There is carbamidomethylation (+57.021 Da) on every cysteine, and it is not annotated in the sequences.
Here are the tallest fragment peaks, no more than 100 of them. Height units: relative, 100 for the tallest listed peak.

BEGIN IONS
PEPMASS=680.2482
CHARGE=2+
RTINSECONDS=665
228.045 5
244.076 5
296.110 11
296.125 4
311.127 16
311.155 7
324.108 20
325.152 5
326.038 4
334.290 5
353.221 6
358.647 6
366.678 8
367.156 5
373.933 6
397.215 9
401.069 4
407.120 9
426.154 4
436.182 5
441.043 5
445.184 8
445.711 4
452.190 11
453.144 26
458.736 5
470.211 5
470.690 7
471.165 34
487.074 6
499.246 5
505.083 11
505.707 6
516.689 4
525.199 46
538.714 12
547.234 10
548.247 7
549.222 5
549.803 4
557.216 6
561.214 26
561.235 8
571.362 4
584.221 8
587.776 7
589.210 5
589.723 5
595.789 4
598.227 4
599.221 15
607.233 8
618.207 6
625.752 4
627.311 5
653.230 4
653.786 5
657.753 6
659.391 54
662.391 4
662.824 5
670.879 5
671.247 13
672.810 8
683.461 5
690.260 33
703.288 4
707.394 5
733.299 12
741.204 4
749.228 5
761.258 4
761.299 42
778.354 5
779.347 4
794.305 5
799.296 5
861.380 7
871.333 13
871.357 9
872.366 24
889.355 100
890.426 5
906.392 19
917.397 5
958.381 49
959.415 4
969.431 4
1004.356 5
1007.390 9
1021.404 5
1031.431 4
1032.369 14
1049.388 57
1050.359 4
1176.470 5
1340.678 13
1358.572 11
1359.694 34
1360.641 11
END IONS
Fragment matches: 311.13 y2 +YE, 471.17 y3 +C, 599.22 y4 +Q, 799.30 y6 +EA, 561.21 b4, 690.26 b5 +E, 761.30 b6 +A, 889.36 b7 +Q, 445.18 b7^2+, 1049.39 b8 +C, 525.20 b8^2+, 453.14 y3-H2O, 653.23 y5-NH3, 871.33 b7-H2O, 436.18 b7-H2O^2+, 1032.37 b8-NH3, 516.69 b8-NH3^2+, 598.23 b9-NH3^2+, 733.30 a6, 671.25 p-H2O^2+
Proposed peptide: ERDCEAQCYE 95%
Mods: only the fixed ones | Intensity explained: 42% | Bond coverage: 5 of 9 | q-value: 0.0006 | Termini: one end was not made by the enzyme | Order not fixed by the main ion series: E1-C4, Y9-E10

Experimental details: Origin (species): Arabidopsis thaliana. The protease here was trypsin. Tandem mass spectra were obtained on timsTOF Pro by means of CID fragmentation.